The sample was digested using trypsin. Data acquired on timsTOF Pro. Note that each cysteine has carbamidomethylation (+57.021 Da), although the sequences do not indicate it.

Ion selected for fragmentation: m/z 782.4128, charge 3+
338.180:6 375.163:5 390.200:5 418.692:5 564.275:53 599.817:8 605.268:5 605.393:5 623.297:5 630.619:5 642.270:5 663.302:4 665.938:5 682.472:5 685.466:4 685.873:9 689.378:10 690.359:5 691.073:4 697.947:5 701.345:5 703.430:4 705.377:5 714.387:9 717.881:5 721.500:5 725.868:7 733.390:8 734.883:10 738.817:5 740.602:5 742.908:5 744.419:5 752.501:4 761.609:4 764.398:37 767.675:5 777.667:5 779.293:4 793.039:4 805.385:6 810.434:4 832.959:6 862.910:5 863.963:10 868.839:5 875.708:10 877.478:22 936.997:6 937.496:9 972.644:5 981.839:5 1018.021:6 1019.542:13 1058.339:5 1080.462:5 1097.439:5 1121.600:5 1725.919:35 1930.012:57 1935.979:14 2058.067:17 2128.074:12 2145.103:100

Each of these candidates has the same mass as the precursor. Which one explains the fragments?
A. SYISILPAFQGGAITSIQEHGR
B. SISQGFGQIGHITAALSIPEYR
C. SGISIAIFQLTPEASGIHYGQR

Option: B; peptide: SISQGFGQIGHITAALSIPEYR. Matched b and y ions: 0 for A, 14 for B and 0 for C.

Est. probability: 99%
Peak labels: 2145.103 (y20); 1930.012 (y18); 564.275 (y4); 764.398 (y6); 1725.919 (y16); 877.478 (y7); 2058.067 (y19); 1019.542 (y9); 2128.074 (y20-NH3); 734.883 (b15^2+); 937.496 (y17^2+ M+1); 685.873 (y12^2+); 714.387 (y13^2+); 725.868 (b15-H2O^2+); 805.385 (b8); 936.997 (y17^2+); 338.180 (y2); 690.359 (b14-H2O^2+); 705.377 (y13-H2O^2+)